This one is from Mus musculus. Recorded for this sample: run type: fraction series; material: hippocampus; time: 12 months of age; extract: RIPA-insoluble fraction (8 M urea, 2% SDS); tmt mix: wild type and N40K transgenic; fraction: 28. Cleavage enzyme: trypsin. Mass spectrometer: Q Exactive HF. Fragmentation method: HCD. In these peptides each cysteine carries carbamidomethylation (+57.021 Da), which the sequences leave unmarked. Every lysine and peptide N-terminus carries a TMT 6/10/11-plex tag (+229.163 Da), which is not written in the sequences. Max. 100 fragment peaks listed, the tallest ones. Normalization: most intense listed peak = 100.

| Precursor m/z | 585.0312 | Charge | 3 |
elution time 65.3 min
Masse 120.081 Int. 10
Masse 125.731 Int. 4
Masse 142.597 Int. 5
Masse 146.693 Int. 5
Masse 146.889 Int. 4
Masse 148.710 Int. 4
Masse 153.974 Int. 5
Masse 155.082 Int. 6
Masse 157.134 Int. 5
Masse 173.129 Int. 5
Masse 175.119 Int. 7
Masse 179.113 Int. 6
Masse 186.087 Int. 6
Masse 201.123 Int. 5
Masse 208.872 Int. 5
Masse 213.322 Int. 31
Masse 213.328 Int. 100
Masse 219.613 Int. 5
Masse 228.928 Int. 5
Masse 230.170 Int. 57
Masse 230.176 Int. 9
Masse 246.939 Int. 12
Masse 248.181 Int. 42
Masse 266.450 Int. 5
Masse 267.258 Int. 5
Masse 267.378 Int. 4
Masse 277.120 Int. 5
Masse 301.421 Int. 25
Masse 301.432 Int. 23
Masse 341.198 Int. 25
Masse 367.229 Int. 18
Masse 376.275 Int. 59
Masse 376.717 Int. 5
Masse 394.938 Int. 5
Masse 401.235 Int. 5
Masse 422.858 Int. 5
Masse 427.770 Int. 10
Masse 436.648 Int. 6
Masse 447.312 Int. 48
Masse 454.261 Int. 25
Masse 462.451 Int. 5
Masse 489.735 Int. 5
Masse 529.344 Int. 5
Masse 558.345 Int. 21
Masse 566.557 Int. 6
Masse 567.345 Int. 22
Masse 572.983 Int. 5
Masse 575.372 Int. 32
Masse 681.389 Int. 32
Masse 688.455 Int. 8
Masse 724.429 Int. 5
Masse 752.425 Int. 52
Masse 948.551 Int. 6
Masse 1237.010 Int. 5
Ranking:
#1 HSLNAITVLQAK, 99%
Modified residues: only the fixed ones
Share of listed intensity explained: 52%
Protein: Protein phosphatase 1 regulatory subunit 29 (Elfn2, Q68FM6)
Residues: 233-244
Termini: one end was not made by the enzyme
Interpreted peaks:
y1	376.275
y2	447.312
y3	575.372
y4	688.455
b1	367.229
b2	454.261
b3	567.345
b4	681.389
b4^2+	341.198
b5	752.425
b5^2+	376.717
y3-17	558.345
b7-18	948.551
a5	724.429
internal-SL-28	173.129
internal-NA	186.087
internal-SL	201.123
tag ion	230.170